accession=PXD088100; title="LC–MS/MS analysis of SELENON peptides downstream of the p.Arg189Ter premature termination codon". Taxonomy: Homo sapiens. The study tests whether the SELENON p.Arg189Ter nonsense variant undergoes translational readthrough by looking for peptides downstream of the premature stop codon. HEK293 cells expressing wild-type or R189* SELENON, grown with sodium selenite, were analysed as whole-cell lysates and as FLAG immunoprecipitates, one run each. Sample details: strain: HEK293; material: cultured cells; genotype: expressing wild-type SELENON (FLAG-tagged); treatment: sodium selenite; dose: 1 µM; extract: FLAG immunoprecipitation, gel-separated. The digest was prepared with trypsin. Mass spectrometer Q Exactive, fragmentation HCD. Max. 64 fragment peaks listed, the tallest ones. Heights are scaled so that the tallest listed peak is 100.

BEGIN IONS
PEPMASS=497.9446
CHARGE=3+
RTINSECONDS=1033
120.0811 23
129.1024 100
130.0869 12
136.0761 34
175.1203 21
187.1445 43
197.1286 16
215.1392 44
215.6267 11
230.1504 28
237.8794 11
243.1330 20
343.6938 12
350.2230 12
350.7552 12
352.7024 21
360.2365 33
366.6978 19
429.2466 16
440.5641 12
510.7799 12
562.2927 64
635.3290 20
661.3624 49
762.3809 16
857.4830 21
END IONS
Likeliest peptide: LETKYPVVSDGKR (confidence 0.99)
Modified residues: none | Share of listed intensity explained: 58% | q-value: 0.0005 | Source protein: Procollagen-lysine,2-oxoglutarate 5-dioxygenase 1 (PLOD1, Q02809) | Species: Homo sapiens | Residues the ladder does not order: L1-E2, T3-K4, S9-D10, G11-K12
What each peak is: [(136.0761, "Y immonium"), (175.1203, "y1"), (197.1286, "int. PV"), (215.1392, "a2"), (230.1504, "int. TK"), (243.1330, "b2"), (360.2365, "y3"), (366.6978, "b6 2+"), (429.2466, "y8 2+"), (510.7799, "y9 2+"), (562.2927, "y5"), (635.3290, "b5"), (661.3624, "y6"), (857.4830, "y8")]